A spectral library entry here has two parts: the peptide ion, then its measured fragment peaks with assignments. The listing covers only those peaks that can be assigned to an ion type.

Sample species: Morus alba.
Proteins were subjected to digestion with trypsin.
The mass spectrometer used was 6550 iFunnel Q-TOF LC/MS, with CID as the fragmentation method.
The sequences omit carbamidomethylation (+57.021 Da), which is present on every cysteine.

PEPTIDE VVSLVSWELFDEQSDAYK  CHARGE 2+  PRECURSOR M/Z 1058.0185
86.10 155 (Imm-L/I)
147.11 163 (y1)
171.15 327 (a2)
199.14 336 (b2)
201.12 542 (int(SL))
268.16 343 (b3-H2O)
310.17 140 (y2)
381.25 584 (b4-H2O)
399.26 1000 (b4)
496.24 150 (y4)
498.33 162 (b5)
583.28 154 (y5)
840.37 174 (y7)
882.46 128 (b8-H2O)
955.40 178 (y8)
995.54 98 (b9-H2O)
1102.47 335 (y9)
1160.62 173 (b10)
1215.55 323 (y10)
1326.57 102 (y11-H2O)
1344.60 171 (y11)
1345.61 177 (y11 13C)
1530.68 185 (y12)
1617.70 307 (y13)
Chance of being right: 0.99

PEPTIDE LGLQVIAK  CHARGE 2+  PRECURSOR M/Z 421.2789
72.08 64 (Imm-V)
86.10 1000 (Imm-L/I)
143.12 55 (a2)
171.11 47 (b2)
218.15 31 (y2)
284.20 75 (b3)
299.17 50 (int(GLQ))
331.23 40 (y3)
412.27 164 (precursor-H2O 2+)
511.32 74 (b5)
558.36 117 (y5)
671.44 46 (y6)
695.43 43 (b7)
728.47 168 (y7)
Chance of being right: 0.90

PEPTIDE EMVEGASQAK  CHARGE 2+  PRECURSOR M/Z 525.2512
72.08 1000 (Imm-V)
233.09 138 (a2)
243.08 123 (b2-H2O)
261.09 229 (b2)
342.15 425 (b3-H2O)
360.16 99 (b3)
395.21 284 (y8 2+)
460.73 220 (y9 2+)
471.19 81 (b4-H2O)
489.20 105 (b4)
504.27 84 (y5)
528.22 184 (b5-H2O)
561.29 619 (y6)
686.29 62 (b7-H2O)
690.35 538 (y7)
789.41 380 (y8)
Chance of being right: 0.95

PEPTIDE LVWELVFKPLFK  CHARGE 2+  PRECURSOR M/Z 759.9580
70.07 201 (Imm-P)
72.08 617 (Imm-V)
86.10 1000 (Imm-L/I)
120.08 240 (Imm-F)
129.10 437 (y1-H2O)
147.11 350 (y1)
159.09 844 (Imm-W)
185.16 303 (a2)
213.16 588 (b2)
504.32 272 (y4)
528.28 196 (b4)
632.41 477 (y5)
641.36 453 (b5)
653.88 584 (y10 2+)
654.38 599 (y10 2+ 13C)
991.64 367 (y8)
Chance of being right: 0.99